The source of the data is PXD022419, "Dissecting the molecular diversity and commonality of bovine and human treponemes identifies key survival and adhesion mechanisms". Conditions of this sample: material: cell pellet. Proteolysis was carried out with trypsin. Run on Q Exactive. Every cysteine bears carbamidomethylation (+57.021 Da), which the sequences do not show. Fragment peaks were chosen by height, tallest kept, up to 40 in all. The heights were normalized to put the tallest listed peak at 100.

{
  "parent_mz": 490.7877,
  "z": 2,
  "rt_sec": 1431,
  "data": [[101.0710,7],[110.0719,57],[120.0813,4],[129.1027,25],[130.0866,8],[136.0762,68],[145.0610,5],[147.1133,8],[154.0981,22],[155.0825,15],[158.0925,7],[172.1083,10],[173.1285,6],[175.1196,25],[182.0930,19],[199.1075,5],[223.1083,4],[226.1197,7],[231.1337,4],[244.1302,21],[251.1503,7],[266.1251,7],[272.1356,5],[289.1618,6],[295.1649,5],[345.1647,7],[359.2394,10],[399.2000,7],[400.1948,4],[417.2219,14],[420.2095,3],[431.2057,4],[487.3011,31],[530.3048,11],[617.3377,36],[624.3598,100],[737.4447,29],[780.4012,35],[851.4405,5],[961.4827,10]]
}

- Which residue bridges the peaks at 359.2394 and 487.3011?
  The interval measures 128.0617 and matches glutamine (Q), residue mass 128.0586.

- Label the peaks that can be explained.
  175.1196 is y1+ +R; 359.2394 is y3+ +AL; 487.3011 is y4+ +Q; 624.3598 is y5+ +H; 737.4447 is y6+ +I; 145.0610 is b2+ +SG; 244.1302 is b3+ +V; 158.0925 is y1-NH3+; 226.1197 is b3-H2O+; 251.1503 is int(IH); 266.1251 is int(HQ); 101.0710 is imm. Q; 110.0719 is imm. H

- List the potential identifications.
  SGVIHQALR
ID confidence: near certain
Likely also present: QAYSIQNR, 2+, precursor 490.25. Ions: 289.1618 is y2+; 417.2219 is y3+; 530.3048 is y4+; 617.3377 is y5+; 780.4012 is y6+; 851.4405 is y7+